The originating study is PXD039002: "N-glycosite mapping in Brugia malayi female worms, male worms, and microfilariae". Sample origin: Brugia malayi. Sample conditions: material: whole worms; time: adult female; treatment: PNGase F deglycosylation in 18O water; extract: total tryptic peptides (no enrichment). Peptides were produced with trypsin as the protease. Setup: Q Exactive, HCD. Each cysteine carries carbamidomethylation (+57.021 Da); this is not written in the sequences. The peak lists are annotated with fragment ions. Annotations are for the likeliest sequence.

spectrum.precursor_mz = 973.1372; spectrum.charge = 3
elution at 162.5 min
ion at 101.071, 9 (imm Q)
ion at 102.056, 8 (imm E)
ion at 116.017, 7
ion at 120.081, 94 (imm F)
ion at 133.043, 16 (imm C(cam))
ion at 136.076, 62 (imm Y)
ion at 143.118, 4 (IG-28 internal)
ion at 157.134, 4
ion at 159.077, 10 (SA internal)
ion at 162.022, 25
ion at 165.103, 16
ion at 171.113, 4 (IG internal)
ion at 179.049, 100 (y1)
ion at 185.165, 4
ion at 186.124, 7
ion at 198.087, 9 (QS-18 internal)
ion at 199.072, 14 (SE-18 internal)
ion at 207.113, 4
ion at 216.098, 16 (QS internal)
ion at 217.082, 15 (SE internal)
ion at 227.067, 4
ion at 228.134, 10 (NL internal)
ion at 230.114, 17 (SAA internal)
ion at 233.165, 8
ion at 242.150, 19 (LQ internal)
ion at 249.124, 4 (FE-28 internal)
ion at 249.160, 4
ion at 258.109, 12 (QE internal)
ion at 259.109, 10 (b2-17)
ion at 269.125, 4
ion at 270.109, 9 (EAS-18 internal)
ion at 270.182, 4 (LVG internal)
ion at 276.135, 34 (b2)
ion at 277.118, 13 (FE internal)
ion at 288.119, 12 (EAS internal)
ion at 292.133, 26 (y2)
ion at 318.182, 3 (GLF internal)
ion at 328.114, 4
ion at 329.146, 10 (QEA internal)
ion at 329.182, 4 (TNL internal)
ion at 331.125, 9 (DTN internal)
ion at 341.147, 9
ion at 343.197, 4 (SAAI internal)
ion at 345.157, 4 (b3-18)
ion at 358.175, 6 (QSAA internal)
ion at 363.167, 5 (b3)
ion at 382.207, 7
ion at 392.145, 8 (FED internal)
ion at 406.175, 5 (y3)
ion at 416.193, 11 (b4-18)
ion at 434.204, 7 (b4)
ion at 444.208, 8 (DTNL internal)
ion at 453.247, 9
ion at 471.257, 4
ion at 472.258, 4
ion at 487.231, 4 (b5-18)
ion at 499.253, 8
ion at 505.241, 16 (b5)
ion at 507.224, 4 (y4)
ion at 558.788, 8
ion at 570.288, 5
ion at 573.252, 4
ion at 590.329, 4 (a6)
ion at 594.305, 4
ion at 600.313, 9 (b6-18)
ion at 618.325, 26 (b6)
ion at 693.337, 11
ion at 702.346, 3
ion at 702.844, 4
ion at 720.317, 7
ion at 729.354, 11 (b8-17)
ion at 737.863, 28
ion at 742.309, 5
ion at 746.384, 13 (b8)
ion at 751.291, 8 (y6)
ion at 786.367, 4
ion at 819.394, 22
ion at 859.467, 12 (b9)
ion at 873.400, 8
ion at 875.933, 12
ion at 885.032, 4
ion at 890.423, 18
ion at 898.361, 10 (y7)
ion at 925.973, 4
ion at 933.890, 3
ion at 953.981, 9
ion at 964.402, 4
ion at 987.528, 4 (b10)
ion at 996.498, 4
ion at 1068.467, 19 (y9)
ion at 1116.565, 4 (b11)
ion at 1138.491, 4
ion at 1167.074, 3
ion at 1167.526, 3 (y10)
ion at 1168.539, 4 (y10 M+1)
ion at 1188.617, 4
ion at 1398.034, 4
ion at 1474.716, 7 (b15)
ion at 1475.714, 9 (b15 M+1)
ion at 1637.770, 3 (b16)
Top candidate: FQSAAIGALQEASEAYLVGLFEDTNLC
Confidence: 0.99
Mods: only the fixed ones
Molecular formula: C129H197N31O44S
Precursor error: +1.6 ppm
Matched intensity: 71%
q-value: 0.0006
Source protein: Bm4536 (Bm4536, A0A0H5S6P0)
Organism: Brugia malayi
Observed mass: 2916.390 Da
Cleavage: one end was not made by the enzyme